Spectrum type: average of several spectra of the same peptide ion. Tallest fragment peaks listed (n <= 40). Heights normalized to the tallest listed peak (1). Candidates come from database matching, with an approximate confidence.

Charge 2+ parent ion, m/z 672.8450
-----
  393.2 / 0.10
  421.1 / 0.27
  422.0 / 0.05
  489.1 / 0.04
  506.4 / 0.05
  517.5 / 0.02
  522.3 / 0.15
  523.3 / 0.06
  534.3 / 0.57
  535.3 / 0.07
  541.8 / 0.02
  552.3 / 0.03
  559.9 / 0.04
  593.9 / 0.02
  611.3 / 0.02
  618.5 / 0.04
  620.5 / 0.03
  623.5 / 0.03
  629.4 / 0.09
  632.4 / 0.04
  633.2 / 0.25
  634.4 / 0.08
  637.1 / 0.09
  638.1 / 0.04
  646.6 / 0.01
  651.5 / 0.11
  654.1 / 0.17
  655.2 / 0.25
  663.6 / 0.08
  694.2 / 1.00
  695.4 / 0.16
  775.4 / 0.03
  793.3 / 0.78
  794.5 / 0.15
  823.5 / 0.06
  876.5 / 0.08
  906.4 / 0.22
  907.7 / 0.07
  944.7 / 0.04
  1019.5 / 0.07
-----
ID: EPVLLVGDTGC[Carbamidomethyl]GK
Confidence in the match: 0.99
Modifications: carbamidomethylation on C11
Theoretical neutral mass: 1343.6755 Da
Intensity explained: 71%
Cleavages seen: 8 of 12
Protein: Midasin (mdn1, O94248)
Position in protein: 1187-1199
Species: Schizosaccharomyces pombe
Peaks accounted for: 421.1 y4 | 422.0 y4 13C | 522.3 y5 | 523.3 y5 13C | 534.3 b5-H2O | 535.3 b5-H2O 13C | 552.3 b5 | 559.9 y11(2+) | 633.2 b6-H2O | 637.1 y6 | 638.1 y6 13C | 651.5 b6 | 694.2 y7 | 775.4 y8-H2O | 793.3 y8 | 823.5 b8 | 906.4 y9 | 1019.5 y10

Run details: Sample from Schizosaccharomyces pombe. Fragmentation: CID. Fragment masses are of low resolution, good to about 0.5 m/z.